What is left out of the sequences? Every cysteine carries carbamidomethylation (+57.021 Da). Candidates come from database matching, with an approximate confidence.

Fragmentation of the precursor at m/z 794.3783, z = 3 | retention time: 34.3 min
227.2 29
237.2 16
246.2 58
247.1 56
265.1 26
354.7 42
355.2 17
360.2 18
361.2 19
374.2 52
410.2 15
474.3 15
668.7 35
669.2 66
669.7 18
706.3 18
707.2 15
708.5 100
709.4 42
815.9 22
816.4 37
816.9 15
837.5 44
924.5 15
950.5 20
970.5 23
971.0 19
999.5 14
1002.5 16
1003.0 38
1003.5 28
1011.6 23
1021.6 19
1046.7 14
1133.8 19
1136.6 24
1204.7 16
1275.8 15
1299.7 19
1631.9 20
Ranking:
1. YTLPEM(ox)PYAYDALEPHIDAR (0.99)
Modified residues: oxidation on M6; Chemical formula: C108H157N25O34S; Bonds covered: 12 of 19; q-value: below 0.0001; Species: Nitrosopumilus maritimus; Measured neutral mass: 2380.113 Da; Order taken from the database: Y1-T2, P4-M6, P7-Y8, L13-E14, P15-H16, A19-R20
Labelled peaks: {"a2": 237.2, "y2": 246.2, "b2": 265.1, "y6++": 354.7, "b3-H2O": 360.2, "y3": 361.2, "y4": 474.3, "y17+++": 668.7, "y18+++": 706.3, "y6": 708.5, "y6 M+1": 709.4, "y14++": 815.9, "y7 or b14++": 837.5, "y8": 950.5, "y17++": 1002.5, "y9-H2O": 1003.5, "b8": 1011.6, "y9": 1021.6, "y10": 1136.6, "y11": 1299.7}

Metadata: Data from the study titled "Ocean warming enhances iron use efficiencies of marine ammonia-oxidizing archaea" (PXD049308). Species: Nitrosopumilus maritimus SCM1. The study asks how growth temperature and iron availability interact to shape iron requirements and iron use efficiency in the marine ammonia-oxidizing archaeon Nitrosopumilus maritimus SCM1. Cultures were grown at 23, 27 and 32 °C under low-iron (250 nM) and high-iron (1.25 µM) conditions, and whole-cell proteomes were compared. Mid-exponential cells; proteins extracted by modified bead-beating method, trypsin digested; LC-MS/MS on Dionex nanoLC coupled to Thermo Orbitrap Fusion. Conditions of this sample: strain: SCM1; material: whole cells; medium: trace metal clean medium with 1 mM ammonia. Digestion: trypsin. MS/MS acquired on Orbitrap Fusion. Fragment tolerance: 0.5 m/z.